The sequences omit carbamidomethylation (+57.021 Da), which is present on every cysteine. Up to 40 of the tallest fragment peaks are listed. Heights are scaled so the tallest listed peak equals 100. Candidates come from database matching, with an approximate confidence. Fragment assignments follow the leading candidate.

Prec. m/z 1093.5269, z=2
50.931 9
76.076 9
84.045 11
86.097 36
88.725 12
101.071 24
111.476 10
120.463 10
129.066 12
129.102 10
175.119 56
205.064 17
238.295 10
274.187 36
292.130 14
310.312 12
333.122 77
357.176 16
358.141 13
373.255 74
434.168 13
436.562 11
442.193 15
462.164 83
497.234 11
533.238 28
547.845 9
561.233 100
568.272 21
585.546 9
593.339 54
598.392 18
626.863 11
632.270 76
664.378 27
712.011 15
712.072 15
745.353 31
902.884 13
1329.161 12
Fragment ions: imm. E-H2O = 84.045, imm. L/I = 86.097, imm. Q = 101.071, int. AG = 129.066, y1 = 175.119, b2 = 205.064, y2 = 274.187, int. AGY = 292.130, b3 = 333.122, int. QEV = 357.176, y3 = 373.255, a4 = 434.168, b4 = 462.164, b5-CH4SO = 497.234, a5 = 533.238, b5 = 561.233, b6-CH4SO = 568.272, y5 = 593.339, b6 = 632.270, y6 = 664.378, b7 = 745.353
Peptide: M[Oxidation]GQEVAIDSLGEEFAGYVVR
Reliability: 0.99
Competing matches: none
Modified residues: oxidation on M1 | Theoretical neutral mass: 2185.0361 Da | Share of listed intensity explained: 78% | Bonds covered: 11 of 19 | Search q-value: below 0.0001 | Protein match: 40S ribosomal protein S6 (CNAG_01152, J9VL75) | Precursor neutral mass: 2185.039 Da | Order not fixed by the main ion series: M1-G2, D8-F14, G16-Y17

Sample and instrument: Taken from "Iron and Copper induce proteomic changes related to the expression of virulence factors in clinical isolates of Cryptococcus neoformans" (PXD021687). Sample source (organism): Cryptococcus neoformans VNI. Experimental condition: strain: clinical isolate 2807 (VNI); material: cytoplasmic protein extract of yeast cells; medium: minimal medium. Enzymatic digestion was performed using trypsin. These spectra were measured on Q Exactive HF.